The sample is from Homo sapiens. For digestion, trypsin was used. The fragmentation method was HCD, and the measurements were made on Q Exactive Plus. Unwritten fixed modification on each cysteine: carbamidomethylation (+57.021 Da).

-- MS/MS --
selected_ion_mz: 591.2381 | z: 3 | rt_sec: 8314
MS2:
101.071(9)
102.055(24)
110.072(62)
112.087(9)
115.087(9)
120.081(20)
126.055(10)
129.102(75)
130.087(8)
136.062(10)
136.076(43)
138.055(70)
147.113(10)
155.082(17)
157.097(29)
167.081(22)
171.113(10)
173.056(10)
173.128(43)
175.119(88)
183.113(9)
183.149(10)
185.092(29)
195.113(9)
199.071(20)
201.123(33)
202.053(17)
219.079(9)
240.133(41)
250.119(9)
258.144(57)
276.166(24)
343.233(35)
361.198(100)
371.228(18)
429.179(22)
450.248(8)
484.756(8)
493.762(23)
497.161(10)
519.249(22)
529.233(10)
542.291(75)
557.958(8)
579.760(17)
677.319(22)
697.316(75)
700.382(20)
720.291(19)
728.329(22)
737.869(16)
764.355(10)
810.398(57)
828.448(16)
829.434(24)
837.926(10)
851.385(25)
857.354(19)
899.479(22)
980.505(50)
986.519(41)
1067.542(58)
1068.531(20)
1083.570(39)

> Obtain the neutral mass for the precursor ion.
1770.692 Da, calculated as (m/z − 1.00728) × 3.

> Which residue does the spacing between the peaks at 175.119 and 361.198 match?
A residue mass of 186.079, that of tryptophan (W), matches the observed gap of 186.079.

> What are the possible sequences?
AM[+15.9949]S[+79.9663]EVTSLHEDDWR (prob. 0.95)

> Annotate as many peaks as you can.
imm E = 102.055, imm H = 110.072, imm R-17 = 112.087, b2-64 = 155.082, y1 = 175.119, b2 = 219.079, y2 = 361.198, y6^2+ = 429.179, internal-S[+79.9663]EVT = 497.161, y8^2+ = 529.233, y9^2+ = 579.760, y5 = 720.291, y12-98^2+ = 728.329, y6 = 857.354

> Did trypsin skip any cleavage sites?
Zero missed sites.

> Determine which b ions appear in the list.
b2.

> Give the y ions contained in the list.
y1, y2, y5, y6, y8 and y9.

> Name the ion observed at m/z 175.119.
It is y1 at m/z 175.119: the last residue (R), charge 1+.